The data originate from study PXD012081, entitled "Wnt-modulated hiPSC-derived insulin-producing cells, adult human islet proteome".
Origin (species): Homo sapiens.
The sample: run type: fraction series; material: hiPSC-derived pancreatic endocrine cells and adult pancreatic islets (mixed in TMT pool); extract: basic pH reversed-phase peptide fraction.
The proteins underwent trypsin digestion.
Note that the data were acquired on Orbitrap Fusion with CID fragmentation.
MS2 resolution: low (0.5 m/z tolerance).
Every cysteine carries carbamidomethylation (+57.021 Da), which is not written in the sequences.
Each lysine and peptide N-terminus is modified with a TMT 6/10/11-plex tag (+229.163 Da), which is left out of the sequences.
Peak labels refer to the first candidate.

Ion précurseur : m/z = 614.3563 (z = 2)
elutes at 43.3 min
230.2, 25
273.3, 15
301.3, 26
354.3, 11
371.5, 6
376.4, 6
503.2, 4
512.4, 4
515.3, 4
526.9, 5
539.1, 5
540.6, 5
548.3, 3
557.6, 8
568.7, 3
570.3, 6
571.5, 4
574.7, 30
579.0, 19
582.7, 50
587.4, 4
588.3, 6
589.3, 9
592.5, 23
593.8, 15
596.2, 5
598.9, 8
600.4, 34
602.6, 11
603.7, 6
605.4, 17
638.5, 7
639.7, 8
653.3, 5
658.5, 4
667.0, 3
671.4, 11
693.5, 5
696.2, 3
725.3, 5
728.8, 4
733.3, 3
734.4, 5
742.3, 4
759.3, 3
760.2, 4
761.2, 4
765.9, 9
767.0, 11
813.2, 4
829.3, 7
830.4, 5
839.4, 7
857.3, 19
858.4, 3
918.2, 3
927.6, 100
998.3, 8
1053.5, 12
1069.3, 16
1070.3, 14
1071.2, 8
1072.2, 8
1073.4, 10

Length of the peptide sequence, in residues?
9 residues.

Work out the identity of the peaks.
927.6: y8, 301.3: b1, 857.3: b6, 605.4: precursor-H2O^2+, 273.3: a1, 1053.5: b8, 354.3: y3-NH3, 671.4: b5, 557.6: y4, 839.4: b6-H2O, 570.3: b4, 653.3: b5-H2O, 658.5: y5, 858.4: b6 M+1

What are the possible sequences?
APATTWPVR
ID confidence: 0.99